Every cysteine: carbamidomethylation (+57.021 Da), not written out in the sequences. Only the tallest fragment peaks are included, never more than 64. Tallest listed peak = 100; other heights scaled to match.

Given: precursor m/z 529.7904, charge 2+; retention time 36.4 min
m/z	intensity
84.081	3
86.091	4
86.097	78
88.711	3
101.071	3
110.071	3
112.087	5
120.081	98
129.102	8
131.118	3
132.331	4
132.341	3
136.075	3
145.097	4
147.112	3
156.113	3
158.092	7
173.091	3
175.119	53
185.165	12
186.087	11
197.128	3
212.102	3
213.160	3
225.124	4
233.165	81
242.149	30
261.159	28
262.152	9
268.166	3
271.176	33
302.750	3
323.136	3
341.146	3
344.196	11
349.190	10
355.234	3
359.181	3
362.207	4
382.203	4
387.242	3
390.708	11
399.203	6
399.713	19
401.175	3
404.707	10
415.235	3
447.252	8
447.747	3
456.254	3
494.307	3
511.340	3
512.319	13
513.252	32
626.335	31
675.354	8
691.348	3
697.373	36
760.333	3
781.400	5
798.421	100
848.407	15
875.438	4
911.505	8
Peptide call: FLTALNHSR - confident
Modified residues: none; Error: -0.6 ppm; Species: Drosophila melanogaster; Precursor neutral mass: 1057.566 Da; Residues the ladder does not order: N6-H7
Peak annotations:
84.081	3	unassigned
86.091	4	unassigned
86.097	78	imm L/I
88.711	3	unassigned
101.071	3	unassigned
110.071	3	imm H
112.087	5	imm R-NH3
120.081	98	imm F
129.102	8	unassigned
131.118	3	unassigned
132.331	4	unassigned
132.341	3	unassigned
136.075	3	unassigned
145.097	4	internal TA-CO
147.112	3	unassigned
156.113	3	unassigned
158.092	7	y1-NH3
173.091	3	internal TA
175.119	53	y1
185.165	12	unassigned
186.087	11	unassigned
197.128	3	unassigned
212.102	3	unassigned
213.160	3	unassigned
225.124	4	unassigned
233.165	81	a2
242.149	30	unassigned
261.159	28	b2
262.152	9	y2
268.166	3	unassigned
271.176	33	unassigned
302.750	3	unassigned
323.136	3	unassigned
341.146	3	unassigned
344.196	11	b3-H2O
349.190	10	y6²⁺
355.234	3	unassigned
359.181	3	unassigned
362.207	4	b3
382.203	4	unassigned
387.242	3	unassigned
390.708	11	b7-NH3²⁺
399.203	6	unassigned
399.713	19	y7²⁺
401.175	3	unassigned
404.707	10	unassigned
415.235	3	b4-H2O
447.252	8	y8-H2O²⁺
447.747	3	y8-NH3²⁺
456.254	3	y8²⁺
494.307	3	unassigned
511.340	3	unassigned
512.319	13	unassigned
513.252	32	y4
626.335	31	y5
675.354	8	unassigned
691.348	3	unassigned
697.373	36	y6
760.333	3	unassigned
781.400	5	y7-NH3
798.421	100	y7
848.407	15	unassigned
875.438	4	unassigned
911.505	8	y8

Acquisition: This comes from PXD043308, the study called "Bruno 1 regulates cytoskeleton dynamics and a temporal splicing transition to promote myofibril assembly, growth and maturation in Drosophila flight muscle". The specimen is from Drosophila melanogaster. Recorded for this sample: material: flight muscle. Proteins were proteolysed with trypsin. Fragment spectra were generated by HCD and measured on Q Exactive HF.